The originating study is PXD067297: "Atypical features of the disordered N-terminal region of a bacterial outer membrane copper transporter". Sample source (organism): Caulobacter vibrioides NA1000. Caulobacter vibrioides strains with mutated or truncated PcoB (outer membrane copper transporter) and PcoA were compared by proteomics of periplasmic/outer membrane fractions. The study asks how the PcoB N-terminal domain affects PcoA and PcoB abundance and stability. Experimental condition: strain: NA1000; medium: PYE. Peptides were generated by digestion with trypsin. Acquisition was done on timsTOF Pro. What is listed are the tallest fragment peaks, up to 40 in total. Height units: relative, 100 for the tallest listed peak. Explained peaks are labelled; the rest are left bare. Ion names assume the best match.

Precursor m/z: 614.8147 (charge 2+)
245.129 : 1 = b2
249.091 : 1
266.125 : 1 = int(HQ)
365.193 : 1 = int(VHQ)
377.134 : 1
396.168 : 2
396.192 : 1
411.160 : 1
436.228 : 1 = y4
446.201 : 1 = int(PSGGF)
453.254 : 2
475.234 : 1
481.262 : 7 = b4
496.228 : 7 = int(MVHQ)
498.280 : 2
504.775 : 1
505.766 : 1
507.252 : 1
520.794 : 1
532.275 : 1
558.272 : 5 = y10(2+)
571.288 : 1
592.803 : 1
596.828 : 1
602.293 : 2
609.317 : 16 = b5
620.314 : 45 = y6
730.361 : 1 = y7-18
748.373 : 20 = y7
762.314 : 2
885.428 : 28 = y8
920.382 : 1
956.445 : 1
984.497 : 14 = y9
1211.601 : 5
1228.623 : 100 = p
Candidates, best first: {"IMVHQPSGGFR": "99%"}
Mods: none
Precursor error: -2.8 ppm
Intensity explained: 88%
Protein match: ATP-dependent Clp protease proteolytic subunit (clpP, B8GX16)
Residues the ladder does not order: P6-S7, G8-R11